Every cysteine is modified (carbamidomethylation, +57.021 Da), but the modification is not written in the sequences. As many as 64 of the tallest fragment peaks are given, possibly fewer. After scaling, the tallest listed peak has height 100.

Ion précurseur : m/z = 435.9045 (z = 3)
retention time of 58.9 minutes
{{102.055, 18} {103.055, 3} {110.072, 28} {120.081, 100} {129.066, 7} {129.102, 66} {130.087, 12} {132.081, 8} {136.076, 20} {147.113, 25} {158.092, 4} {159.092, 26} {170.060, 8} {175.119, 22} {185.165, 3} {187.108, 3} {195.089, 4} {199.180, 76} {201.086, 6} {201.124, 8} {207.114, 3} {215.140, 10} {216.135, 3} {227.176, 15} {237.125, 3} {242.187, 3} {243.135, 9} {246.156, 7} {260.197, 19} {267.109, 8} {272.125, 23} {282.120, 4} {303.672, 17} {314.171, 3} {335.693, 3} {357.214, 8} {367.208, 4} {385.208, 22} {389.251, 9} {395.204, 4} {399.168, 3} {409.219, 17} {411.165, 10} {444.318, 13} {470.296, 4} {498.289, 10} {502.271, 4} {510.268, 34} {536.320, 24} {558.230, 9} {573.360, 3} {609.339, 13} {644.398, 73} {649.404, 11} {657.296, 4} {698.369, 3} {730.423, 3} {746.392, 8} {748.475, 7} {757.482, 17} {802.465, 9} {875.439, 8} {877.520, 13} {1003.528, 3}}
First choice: FSGHEVIFTLR
Confidence: almost certain
Elemental formula: C61H92N16O16; Intensity explained: 29%; Bonds covered: 6 of 10; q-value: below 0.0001; Protein match: 3-dehydroquinate dehydratase (aroD, Q8DUW4)
Fragment ions: {"immonium F": 120.081, "immonium H": 110.072, "y_4": 536.320, "y_1": 175.119, "immonium E": 102.055, "y_7": 877.520, "y_5": 649.404, "internal SGHE": 411.165, "b_5": 558.230, "y_3": 389.251, "y_6": 748.475, "internal SGH": 282.120, "b_6": 657.296, "y_1-NH3": 158.092, "a_2": 207.114}
Apparently also in the isolation window: LIAEALLK (2+), giving y_1 147.113, b_2 227.176, y_2 260.197, y_4 444.318, b_5 498.289, y_5 573.360, y_6 644.398, y_7 757.482

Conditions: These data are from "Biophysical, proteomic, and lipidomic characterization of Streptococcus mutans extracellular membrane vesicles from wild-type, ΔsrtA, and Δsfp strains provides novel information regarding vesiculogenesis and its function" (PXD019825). The sample was prepared from Streptococcus mutans serotype C. Sample details: material: cytoplasmic membrane; medium: Terleckyj defined medium; genotype: wild type. Digestion was done with trypsin. The instrument was Q Exactive HF.